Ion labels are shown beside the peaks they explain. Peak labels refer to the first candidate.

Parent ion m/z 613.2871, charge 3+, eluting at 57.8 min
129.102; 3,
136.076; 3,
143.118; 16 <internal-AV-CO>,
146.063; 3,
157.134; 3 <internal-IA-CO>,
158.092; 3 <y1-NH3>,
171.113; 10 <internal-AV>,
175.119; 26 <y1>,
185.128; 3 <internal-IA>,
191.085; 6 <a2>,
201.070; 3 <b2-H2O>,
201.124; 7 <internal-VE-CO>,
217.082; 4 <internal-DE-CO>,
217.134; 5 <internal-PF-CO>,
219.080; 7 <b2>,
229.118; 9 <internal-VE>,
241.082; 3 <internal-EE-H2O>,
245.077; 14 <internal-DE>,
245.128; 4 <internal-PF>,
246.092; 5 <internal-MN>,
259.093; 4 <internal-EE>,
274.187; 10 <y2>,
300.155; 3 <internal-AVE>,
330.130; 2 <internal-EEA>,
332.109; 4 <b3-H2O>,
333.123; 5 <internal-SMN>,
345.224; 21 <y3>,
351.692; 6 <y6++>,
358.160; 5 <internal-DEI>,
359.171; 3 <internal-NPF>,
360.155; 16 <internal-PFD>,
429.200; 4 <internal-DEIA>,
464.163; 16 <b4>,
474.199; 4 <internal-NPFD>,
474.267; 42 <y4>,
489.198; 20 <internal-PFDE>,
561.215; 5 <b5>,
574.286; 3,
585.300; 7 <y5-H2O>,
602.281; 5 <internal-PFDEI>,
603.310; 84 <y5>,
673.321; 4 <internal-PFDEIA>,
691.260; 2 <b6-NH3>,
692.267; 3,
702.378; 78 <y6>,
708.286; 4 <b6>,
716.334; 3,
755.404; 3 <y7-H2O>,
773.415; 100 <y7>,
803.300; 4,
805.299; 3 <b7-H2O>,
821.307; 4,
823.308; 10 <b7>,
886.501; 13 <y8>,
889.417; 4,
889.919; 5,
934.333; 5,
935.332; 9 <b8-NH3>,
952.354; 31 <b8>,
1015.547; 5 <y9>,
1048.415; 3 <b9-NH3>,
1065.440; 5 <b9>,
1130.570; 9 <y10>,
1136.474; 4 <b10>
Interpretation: MSMNPFDEIAVEEAVR (high, 99%)
Modifications: none; Mass error: +0.5 ppm; Matched intensity: 94%; Precursor neutral mass: 1836.839 Da; Residues the ladder does not order: M1-S2, M3-N4

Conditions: The material is from Cupriavidus necator H16. Sample conditions: strain: H16 (DSM 428); genome: GCA_000009285.2; material: whole cells; setting: chemostat steady state; medium: minimal medium, ammonium limitation (fructose carbon source); dilution rate: 0.20 per hour. Proteolysis: trypsin. Mass spectrometer: Q Exactive HF. Fragmentation method: HCD.